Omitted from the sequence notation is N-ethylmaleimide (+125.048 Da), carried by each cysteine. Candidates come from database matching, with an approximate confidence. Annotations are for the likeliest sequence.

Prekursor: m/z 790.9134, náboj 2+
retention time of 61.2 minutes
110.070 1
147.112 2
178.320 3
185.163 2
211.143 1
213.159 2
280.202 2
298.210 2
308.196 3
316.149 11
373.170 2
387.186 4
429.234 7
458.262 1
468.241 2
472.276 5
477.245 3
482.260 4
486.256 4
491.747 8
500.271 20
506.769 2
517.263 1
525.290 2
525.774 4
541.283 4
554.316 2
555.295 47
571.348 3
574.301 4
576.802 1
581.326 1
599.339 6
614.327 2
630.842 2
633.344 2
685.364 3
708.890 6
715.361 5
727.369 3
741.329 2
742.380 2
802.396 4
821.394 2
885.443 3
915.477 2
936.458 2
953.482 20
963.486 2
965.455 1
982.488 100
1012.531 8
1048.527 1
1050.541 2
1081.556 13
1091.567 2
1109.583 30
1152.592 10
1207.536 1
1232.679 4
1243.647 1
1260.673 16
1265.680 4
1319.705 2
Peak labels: {"525.290": "y5", "727.369": "y7", "885.443": "y9", "982.488": "y10", "491.747": "y10²⁺", "1081.556": "y11", "541.283": "y11²⁺", "1152.592": "y12", "576.802": "y12²⁺", "1265.680": "y13", "633.344": "y13²⁺", "316.149": "b3", "429.234": "b4", "500.271": "b5", "599.339": "b6", "965.455": "y10-NH3", "482.260": "b5-H2O", "581.326": "b6-H2O", "472.276": "a5", "571.348": "a6", "298.210": "internal ILA", "110.070": "immonium H"}
Putative peptide: SDILAVPSAAMHGVGR
Assignment confidence: 90%
Other candidates: none found
Formula: C67H113N21O21S
Precursor mass error: -1.1 ppm
Intensity explained: 50%
Cleavages seen: 7 of 15
Observed mass: 1579.812 Da
Further peaks fit a co-eluting peptide: LVYTHAGPNPPIPPLSPEAEAAK, charge 3, m/z 790.42; its peaks: y1 147.112, b2 213.159, b5 614.327, b6 685.364, y7 715.361, y8 802.396, y9 915.477, b9 953.482, y10 1012.531, b10 1050.541, y11 1109.583, b12 1260.673

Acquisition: The study covers Yarrowia lipolytica and Rhodotorula toruloides. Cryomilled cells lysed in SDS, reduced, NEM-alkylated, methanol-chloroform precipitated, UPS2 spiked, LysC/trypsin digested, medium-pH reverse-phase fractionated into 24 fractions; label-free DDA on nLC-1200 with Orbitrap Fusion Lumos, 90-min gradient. Conditions of this sample: strain: IFO0880; material: cells; method: label-free data-dependent acquisition, Orbitrap Fusion Lumos. The enzyme used for digestion was trypsin. Fragmentation: HCD.